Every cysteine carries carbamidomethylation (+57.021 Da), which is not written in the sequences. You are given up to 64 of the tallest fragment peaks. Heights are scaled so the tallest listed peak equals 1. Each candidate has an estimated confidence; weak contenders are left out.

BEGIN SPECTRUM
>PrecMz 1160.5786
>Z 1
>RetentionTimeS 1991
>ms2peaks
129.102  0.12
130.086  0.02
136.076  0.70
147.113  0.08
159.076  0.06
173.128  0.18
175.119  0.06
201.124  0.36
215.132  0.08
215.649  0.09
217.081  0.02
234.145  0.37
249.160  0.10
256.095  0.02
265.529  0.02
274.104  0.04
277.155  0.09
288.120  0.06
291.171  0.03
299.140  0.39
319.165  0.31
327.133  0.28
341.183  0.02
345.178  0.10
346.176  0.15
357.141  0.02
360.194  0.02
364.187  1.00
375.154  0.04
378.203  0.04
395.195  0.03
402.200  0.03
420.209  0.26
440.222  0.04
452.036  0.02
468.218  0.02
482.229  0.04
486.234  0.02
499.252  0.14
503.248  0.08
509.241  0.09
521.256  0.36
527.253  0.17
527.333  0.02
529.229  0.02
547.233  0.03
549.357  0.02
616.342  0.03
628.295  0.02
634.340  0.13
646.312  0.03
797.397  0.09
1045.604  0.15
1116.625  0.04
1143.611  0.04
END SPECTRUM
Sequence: SIYYITGESK, confident
Modified residues: none; Formula: C53H81N11O18; Monoisotopic mass: 1159.5761 Da; Precursor error: -4.1 ppm; Cleavages seen: 7 of 9; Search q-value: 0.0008; From protein: Heat shock protein HSP 90-beta (Hsp90ab1, P11499); Species: Mus musculus; Observed mass: 1159.571 Da; Residues the ladder does not order: S1-I2, G7-E8
Fragment ions:
147.113 → y1
234.145 → y2
420.209 → y4
521.256 → y5
634.340 → y6
797.397 → y7
201.124 → b2
364.187 → b3
527.253 → b4
129.102 → y1-H2O
345.178 → y3-H2O
402.200 → y4-H2O
503.248 → y5-H2O
173.128 → a2
159.076 → internal-TG
217.081 → internal-ES
249.160 → internal-IY-CO
256.095 → internal-GES-H2O
274.104 → internal-GES
277.155 → internal-IY
288.120 → internal-TGE
299.140 → internal-YY-CO
327.133 → internal-YY
360.194 → internal-YIT-H2O
375.154 → internal-TGES
378.203 → internal-YIT
136.076 → immonium Y

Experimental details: The sample comes from Mus musculus. Splenic dendritic cells (Flt3-L expanded) lysed; reduced (TCEP), alkylated (iodoacetamide), digested with Lys-C, trypsin and Glu-C; C18 desalted. Easy nLC 1000, 120 min gradient, Q Exactive HF positive DDA top15 HCD; technical duplicates. Enzymatic digestion was performed using trypsin. Acquisition was done on Q Exactive HF.